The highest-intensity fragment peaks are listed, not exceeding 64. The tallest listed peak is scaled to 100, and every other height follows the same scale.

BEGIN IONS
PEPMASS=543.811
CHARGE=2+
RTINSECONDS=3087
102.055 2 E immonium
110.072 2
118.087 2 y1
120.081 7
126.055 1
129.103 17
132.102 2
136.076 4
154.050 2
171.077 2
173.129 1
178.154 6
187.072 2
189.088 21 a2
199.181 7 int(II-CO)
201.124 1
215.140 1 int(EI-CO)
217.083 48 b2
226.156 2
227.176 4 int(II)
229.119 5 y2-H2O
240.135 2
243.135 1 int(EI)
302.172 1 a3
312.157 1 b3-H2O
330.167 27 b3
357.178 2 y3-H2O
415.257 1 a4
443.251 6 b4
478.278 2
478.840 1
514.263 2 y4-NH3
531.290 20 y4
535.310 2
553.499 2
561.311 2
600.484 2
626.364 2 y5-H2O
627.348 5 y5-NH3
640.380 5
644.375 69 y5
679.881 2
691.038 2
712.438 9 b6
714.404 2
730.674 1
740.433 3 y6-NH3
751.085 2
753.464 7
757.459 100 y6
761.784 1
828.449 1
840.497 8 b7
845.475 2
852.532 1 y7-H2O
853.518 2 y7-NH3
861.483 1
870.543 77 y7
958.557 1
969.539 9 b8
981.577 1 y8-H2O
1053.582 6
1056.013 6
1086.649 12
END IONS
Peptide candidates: {"SEIILRQEV": "near certain, 99%"}
Calculated monoisotopic mass: 1085.6081 Da | Backbone bonds with an ion: 7 of 8 | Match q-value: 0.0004 | Protein match: GPI alpha-1,4-mannosyltransferase I, stabilizing subunit (PIGX, Q8TBF5) | Order not fixed by the main ion series: S1-E2

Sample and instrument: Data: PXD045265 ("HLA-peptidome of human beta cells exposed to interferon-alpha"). The specimen is from Homo sapiens. Sample details: strain: ECN90 beta-cell line; material: pancreatic beta cells; treatment: interferon-alpha; fraction: even HPLC fractions pool. These peptides were analyzed without prior protease digestion. Measured on Q Exactive HF.